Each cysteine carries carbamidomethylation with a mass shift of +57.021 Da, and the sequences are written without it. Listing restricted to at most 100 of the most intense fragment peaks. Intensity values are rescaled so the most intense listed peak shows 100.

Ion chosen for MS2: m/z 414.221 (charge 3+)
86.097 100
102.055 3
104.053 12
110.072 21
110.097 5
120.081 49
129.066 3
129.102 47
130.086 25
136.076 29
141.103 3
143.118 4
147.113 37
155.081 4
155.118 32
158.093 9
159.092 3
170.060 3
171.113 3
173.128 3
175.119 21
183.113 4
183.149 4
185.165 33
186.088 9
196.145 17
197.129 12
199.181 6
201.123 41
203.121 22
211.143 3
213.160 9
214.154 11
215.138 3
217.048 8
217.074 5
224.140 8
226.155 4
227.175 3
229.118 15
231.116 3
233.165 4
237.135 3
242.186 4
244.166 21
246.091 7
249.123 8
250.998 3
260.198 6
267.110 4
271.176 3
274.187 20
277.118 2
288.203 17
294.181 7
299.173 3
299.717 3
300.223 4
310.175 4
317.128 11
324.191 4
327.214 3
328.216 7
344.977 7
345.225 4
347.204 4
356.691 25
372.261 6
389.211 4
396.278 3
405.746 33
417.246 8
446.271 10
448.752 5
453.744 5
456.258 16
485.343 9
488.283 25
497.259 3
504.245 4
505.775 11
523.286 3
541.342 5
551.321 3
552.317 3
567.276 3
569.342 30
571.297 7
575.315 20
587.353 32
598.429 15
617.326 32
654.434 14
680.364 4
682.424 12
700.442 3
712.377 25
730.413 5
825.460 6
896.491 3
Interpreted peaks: 86.097 is imm(L/I), 712.377 is y6, 356.691 is y6^2, 203.121 is a2, 110.072 is imm(H), 175.119 is y1, 575.315 is y5, 104.053 is imm(M), 505.775 is y9^2, 317.128 is internal MNA, 446.271 is y4, 158.093 is y1-17, 571.297 is y10^2, 825.460 is y7, 448.752 is y8^2, 347.204 is y3, 896.491 is y8, 231.116 is b2, 497.259 is y9-17^2, 102.055 is imm(E), 299.173 is internal NAL
Putative peptide: VMNALHEVTAR - 0.99
Formula: C52H89N17O16S
Monoisotopic mass: 1239.6394 Da
Bonds covered: 9 of 10
Observed mass: 1239.641 Da

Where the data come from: Proteolytic enzyme: trypsin. The instrument was Q Exactive HF-X, and the fragmentation method was HCD.